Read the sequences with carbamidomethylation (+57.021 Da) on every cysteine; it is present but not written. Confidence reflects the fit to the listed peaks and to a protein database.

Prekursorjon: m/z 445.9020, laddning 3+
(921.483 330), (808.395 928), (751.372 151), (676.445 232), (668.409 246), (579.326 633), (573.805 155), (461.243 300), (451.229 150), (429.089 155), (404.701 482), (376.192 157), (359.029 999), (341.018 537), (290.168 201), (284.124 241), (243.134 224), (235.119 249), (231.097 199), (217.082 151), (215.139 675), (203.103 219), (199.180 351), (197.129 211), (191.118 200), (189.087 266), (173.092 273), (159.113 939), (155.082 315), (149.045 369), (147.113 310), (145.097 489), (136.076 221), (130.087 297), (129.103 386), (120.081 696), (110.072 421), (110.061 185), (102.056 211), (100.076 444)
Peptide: ATEILGGN(deam)FREK
P(correct): 99%
Modifications: deamidation on N8 | Formula: C58H94N16O20 | Precursor mass error: +0.9 ppm | Share of listed intensity explained: 54% | Backbone bonds with an ion: 6 of 11 | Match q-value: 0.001 | Protein's organism: Helicobacter pylori | Order taken from the database: A1-T2, E3-I4, G7-N8, F9-E11
Peaks accounted for: y1 (147.11), y4 (579.33), y4(2+) (290.17), y6 (751.37), y6(2+) (376.19), y7 (808.40), y7(2+) (404.70), y8 (921.48), y8(2+) (461.24), b2 (173.09), y1-H2O (129.10), y1-NH3 (130.09), b2-H2O (155.08), b3-H2O (284.12), a2 (145.10), int. TE-CO (203.10), int. EI-CO (215.14), int. TE (231.10), int. EI (243.13), E immonium (102.06), F immonium (120.08)

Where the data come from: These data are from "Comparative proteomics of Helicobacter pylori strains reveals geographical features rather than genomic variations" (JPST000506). Conditions of this sample: organism: Helicobacter pylori. The digest was prepared with trypsin.